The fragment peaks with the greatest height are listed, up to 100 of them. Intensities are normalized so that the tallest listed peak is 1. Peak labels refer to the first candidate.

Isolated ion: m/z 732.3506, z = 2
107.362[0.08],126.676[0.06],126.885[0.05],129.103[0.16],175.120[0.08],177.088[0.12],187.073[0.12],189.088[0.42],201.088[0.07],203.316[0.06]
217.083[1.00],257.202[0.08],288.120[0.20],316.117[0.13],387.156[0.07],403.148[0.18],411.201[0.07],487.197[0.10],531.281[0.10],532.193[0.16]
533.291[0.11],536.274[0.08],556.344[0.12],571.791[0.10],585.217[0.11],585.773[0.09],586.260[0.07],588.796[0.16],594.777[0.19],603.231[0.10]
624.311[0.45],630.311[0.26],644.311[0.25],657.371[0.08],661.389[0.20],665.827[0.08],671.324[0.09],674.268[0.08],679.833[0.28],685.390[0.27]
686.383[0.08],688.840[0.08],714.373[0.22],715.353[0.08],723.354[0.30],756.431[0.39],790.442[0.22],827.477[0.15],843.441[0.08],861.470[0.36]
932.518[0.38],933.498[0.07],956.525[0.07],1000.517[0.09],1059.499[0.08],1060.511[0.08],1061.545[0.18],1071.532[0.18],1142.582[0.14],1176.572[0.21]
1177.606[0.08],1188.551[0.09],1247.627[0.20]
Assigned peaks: 217.083 (b2), 624.311 (y12++), 189.088 (a2), 932.518 (y9), 861.470 (y8), 723.354 (p-H2O++), 679.833 (b13++), 644.311 (b12++), 790.442 (y7), 1176.572 (y11), 288.120 (b3), 661.389 (y6), 1247.627 (y12), 594.777 (b11++), 1061.545 (y10), 403.148 (b4), 532.193 (b5), 588.796 (y11++), 316.117 (int(EAD)), 177.088 (y2), 187.073 (int(AD)), 533.291 (y5), 585.217 (b6-H2O), 603.231 (b6), 531.281 (y10++), 585.773 (b11-H2O++), 1188.551 (b11), 671.324 (b13-NH3++), 674.268 (b7), 688.840 (y13++), 1060.511 (b10 isotope), 1059.499 (b10), 586.260 (b11-NH3++), 387.156 (int(ADEA)), 201.088 (int(EA))
Putative IDs:
  SEADEAAEKKEVAS - 99%
Mods: none; Calculated mass: 1462.6787 Da; Precursor error: +5.4 ppm; Matched intensity: 68%; Protein match: ABC transporter (DEACI_0135, A0A8S0W657); Residues: 234-247; Taxon: Acididesulfobacillus acetoxydans; Observed mass: 1462.687 Da; Order not fixed by the main ion series: none

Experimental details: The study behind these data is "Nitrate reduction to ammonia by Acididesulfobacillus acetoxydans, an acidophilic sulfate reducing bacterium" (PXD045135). Source species: Acididesulfobacillus acetoxydans. Sample details: strain: DSM 29876; material: cells; medium: anoxic basal medium with glycerol and yeast extract; time: mid-exponential phase; treatment: sulfate as electron acceptor (20 mM sulfate). Protease: trypsin. Tandem mass spectra were obtained on Orbitrap Exploris 480 by means of HCD fragmentation.